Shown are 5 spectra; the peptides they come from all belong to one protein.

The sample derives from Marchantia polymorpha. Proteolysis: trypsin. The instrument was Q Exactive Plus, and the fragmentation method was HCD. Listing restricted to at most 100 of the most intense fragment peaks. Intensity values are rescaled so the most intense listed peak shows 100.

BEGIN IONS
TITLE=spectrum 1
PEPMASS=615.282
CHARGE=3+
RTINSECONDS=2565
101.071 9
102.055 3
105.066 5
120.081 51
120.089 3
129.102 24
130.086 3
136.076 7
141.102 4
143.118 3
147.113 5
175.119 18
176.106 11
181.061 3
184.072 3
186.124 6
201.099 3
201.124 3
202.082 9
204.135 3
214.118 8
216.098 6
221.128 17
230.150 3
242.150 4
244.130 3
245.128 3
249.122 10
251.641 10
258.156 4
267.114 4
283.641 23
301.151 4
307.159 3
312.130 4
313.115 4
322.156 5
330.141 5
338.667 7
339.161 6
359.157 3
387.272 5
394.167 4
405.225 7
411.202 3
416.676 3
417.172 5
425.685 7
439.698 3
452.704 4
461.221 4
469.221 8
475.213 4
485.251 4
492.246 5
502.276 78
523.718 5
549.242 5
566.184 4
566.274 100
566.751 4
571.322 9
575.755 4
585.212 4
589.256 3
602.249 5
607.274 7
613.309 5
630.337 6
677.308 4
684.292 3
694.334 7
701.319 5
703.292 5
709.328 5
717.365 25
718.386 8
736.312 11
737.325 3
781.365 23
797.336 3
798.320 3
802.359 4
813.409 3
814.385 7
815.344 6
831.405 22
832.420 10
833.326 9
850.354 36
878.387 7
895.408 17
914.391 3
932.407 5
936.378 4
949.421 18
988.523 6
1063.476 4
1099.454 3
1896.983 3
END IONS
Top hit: FTKDDENVNSQPFM[Oxidation]R
Confidence: almost certain
Fragment assignments: 101.071: immonium Q, 102.055: immonium E, 120.081: immonium F, 175.119: y(1), 184.072: internal-NS-H2O, 186.124: internal-NV-CO, 202.082: internal-NS, 214.118: internal-NV, 216.098: internal-SQ, 221.128: a(2), 230.150: internal-TK, 244.130: internal-KD, 245.128: internal-PF, 249.122: b(2), 251.641: y(4)-CH4SO(2+), 258.156: y(2)-CH4SO, 283.641: y(4)(2+), 301.151: internal-VNS, 312.130: internal-NSQ-H2O, 322.156: y(2), 330.141: internal-NSQ, 339.161: y(5)-NH3(2+), 359.157: internal-KDD, 405.225: y(3)-CH4SO, 416.676: b(7)-H2O(2+), 417.172: b(7)-NH3(2+), 425.685: b(7)(2+), 439.698: y(7)-NH3(2+), 469.221: y(3), 475.213: b(8)(2+), 492.246: b(4), 502.276: y(4)-CH4SO, 523.718: b(9)-NH3(2+), 549.242: y(4)-NH3, 566.274: y(4), 566.751: b(10)-H2O(2+), 575.755: b(10)(2+), 589.256: b(5)-H2O, 607.274: b(5), 630.337: y(5)-CH4SO, 677.308: y(5)-NH3, 694.334: y(5), 717.365: y(6)-CH4SO, 736.312: b(6), 781.365: y(6), 831.405: y(7)-CH4SO, 833.326: b(7)-NH3, 850.354: b(7), 878.387: y(7)-NH3, 895.408: y(7), 932.407: b(8)-NH3, 949.421: b(8), 1063.476: b(9)

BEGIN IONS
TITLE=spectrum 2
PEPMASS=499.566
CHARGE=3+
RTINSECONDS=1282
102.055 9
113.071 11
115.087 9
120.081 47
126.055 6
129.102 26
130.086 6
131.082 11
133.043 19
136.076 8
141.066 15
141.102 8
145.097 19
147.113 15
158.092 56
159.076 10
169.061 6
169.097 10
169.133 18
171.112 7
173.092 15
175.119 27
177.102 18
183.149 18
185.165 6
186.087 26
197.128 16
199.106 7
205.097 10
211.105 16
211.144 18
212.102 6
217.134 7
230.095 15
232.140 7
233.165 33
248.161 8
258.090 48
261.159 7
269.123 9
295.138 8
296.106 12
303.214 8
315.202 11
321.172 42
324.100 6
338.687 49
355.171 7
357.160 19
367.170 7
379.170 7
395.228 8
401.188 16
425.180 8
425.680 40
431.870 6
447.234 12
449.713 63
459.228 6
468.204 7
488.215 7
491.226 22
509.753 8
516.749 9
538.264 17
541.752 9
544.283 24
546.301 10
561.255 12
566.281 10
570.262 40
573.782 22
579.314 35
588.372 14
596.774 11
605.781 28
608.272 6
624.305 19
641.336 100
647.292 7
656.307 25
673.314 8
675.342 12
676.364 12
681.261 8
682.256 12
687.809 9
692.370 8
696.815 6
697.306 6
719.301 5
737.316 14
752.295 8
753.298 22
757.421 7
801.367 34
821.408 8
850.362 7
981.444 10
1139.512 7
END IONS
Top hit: NATAGTC[Carbamidomethyl]EEM[Oxidation]LKR
Confidence: almost certain
Fragment assignments: 102.055: immonium E, 133.043: immonium C(cam), 158.092: a(2), 169.061: b(2)-NH3, 175.119: y(1), 186.087: b(2), 269.123: b(3)-H2O, 303.214: y(2), 459.228: y(7)-CH4SO(2+), 491.226: y(7)(2+), 509.753: y(8)-CH4SO(2+), 538.264: y(9)-CH4SO(2+), 541.752: y(8)(2+), 546.301: y(4)-NH3, 561.255: y(9)-H2O(2+), 570.262: y(9)(2+), 573.782: y(10)-CH4SO(2+), 596.774: y(10)-H2O(2+), 605.781: y(10)(2+), 624.305: y(11)-CH4SO(2+), 647.292: y(11)-H2O(2+), 656.307: y(11)(2+), 675.342: y(5)-NH3, 692.370: y(5), 757.421: y(6)-CH4SO, 821.408: y(6), 981.444: y(7), 1139.512: y(9)

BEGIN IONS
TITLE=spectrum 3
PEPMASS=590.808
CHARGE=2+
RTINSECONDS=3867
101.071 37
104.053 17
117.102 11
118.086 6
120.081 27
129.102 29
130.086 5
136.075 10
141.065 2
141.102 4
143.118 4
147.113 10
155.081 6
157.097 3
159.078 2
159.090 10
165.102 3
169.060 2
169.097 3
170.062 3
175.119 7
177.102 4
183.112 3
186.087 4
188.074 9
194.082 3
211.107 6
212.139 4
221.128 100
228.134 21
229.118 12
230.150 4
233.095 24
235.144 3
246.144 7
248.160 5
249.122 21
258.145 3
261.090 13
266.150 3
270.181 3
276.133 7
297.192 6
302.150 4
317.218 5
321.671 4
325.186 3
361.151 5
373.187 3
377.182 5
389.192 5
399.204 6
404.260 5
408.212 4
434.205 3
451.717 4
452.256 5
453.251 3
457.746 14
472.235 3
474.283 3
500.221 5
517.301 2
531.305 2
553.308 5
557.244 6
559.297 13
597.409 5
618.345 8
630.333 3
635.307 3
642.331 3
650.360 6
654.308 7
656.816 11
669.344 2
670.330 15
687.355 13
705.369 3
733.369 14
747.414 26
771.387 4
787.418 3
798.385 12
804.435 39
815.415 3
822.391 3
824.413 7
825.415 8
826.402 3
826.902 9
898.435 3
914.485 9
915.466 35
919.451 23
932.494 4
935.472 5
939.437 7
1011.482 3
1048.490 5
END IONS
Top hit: TFQGPPHGIQV
Confidence: almost certain
Fragment assignments: 101.071: immonium Q, 118.086: y(1), 120.081: immonium F, 221.128: a(2), 228.134: y(2)-H2O, 229.118: y(2)-NH3, 246.144: y(2), 249.122: b(2), 377.182: b(3), 389.192: internal-GPPH, 434.205: b(4), 553.308: y(5), 630.333: internal-PPHGIQ, 650.360: y(6), 747.414: y(7), 787.418: y(8)-NH3, 804.435: y(8), 822.391: b(8), 915.466: y(9)-NH3, 932.494: y(9), 935.472: b(9)

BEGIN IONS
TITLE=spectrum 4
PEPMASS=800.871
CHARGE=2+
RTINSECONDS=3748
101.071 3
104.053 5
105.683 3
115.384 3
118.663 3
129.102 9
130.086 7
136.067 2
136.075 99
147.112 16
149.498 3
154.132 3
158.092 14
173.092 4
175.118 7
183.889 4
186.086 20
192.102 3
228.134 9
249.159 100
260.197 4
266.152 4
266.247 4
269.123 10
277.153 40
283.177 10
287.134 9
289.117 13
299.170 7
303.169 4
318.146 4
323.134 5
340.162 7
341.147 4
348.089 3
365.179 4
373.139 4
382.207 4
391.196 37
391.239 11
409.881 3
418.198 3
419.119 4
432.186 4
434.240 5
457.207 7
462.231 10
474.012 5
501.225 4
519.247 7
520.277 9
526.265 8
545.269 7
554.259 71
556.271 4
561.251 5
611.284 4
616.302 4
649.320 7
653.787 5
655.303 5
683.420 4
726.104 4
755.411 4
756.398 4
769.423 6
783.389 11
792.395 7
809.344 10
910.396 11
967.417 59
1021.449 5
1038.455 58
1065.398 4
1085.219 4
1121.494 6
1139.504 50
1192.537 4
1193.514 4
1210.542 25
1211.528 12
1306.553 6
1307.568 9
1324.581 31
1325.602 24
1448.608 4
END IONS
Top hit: YLNATAGTC[Carbamidomethyl]EEMLK
Confidence: almost certain
Fragment assignments: 104.053: immonium M, 129.102: y(1)-H2O, 130.086: y(1)-NH3, 136.075: immonium Y, 147.112: y(1), 158.092: internal-NA-CO, 173.092: internal-AT, 186.086: internal-NA, 228.134: internal-LN, 249.159: a(2), 260.197: y(2), 269.123: internal-NAT-H2O, 277.153: b(2), 287.134: internal-NAT, 299.170: internal-LNA, 391.196: b(3), 391.239: y(3), 419.119: internal-C[Carbamidomethyl]EE, 434.240: a(4), 462.231: b(4), 520.277: y(4), 545.269: b(5)-H2O, 561.251: y(10)-H2O(2+), 616.302: b(6)-H2O, 649.320: y(5), 653.787: y(12)-H2O(2+), 809.344: y(6), 910.396: y(7), 967.417: y(8), 1038.455: y(9), 1121.494: y(10)-H2O, 1139.504: y(10), 1192.537: y(11)-H2O, 1193.514: y(11)-NH3, 1210.542: y(11), 1307.568: y(12)-NH3, 1324.581: y(12)

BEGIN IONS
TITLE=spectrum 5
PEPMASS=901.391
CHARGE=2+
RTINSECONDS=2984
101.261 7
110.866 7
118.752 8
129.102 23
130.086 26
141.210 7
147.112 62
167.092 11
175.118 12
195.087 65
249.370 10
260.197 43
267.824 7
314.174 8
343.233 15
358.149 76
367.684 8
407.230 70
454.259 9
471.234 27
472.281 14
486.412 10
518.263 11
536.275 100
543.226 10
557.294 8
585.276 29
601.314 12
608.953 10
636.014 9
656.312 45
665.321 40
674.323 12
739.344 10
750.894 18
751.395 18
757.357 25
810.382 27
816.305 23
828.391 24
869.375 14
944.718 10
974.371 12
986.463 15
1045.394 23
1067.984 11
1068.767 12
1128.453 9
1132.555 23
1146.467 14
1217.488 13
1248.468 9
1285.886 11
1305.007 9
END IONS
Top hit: GHYLNATAGTC[Trioxidation]EEM[Oxidation]LK
Confidence: highly likely
Fragment assignments: 129.102: y(1)-H2O, 130.086: y(1)-NH3, 147.112: y(1), 167.092: a(2), 195.087: b(2), 260.197: y(2), 343.233: y(3)-CH4SO, 358.149: b(3), 407.230: y(3), 471.234: b(4), 518.263: y(4)-H2O, 536.275: y(4), 585.276: b(5), 601.314: y(5)-CH4SO, 656.312: b(6), 665.321: y(5), 739.344: b(7)-H2O, 757.357: b(7), 810.382: b(8)-H2O, 816.305: y(6), 828.391: b(8), 974.371: y(8), 986.463: b(10), 1128.453: y(10)-H2O, 1146.467: y(10), 1217.488: y(11)

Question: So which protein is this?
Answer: Ribulose bisphosphate carboxylase large chain (rbcL, P06292).

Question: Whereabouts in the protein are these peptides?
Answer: TFQGPPHGIQV (147-157), FTKDDENVNSQPFMR (199-213), GHYLNATAGTCEEMLK (237-252), YLNATAGTCEEMLK (239-252), NATAGTCEEMLKR (241-253).

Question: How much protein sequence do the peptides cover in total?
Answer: Out of 475 residues, 43; that is 9%.